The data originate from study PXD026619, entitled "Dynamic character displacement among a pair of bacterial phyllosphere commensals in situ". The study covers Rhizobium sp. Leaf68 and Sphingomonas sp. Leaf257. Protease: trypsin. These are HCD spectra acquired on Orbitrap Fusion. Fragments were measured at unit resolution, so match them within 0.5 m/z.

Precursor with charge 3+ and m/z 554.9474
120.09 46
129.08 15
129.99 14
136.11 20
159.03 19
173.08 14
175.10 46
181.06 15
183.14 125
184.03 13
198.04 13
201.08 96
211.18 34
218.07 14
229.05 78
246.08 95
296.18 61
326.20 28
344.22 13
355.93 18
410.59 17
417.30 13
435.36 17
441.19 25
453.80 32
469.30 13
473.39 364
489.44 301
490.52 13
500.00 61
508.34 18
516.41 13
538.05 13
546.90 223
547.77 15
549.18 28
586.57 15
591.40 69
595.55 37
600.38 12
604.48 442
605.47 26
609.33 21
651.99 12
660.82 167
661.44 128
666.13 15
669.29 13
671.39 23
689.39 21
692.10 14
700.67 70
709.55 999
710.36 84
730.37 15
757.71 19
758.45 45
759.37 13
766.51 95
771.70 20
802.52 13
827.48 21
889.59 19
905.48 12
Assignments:
175.10	y(1)
591.40	y(4)
296.18	y(4)^2
453.80	y(7)^2
489.44	y(8)^2
546.90	y(9)^2
604.48	y(10)^2
660.82	y(11)^2
709.55	y(12)^2
473.39	y(12)^3
766.51	y(13)^2
246.08	b(2)
671.39	b(12)^2
689.39	y(5)-17
229.05	b(2)-17
326.20	b(3)-17
549.18	precursor-18^3
120.09	Imm-F
Ranking:
#1 MNPIDDASLDRLFR | 99%
Modifications: none
Elemental formula: C71H115N21O23S
Mass error: +0.5 ppm
Intensity explained: 71%
Bond coverage: 10 of 13
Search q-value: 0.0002
Measured neutral mass: 1661.820 Da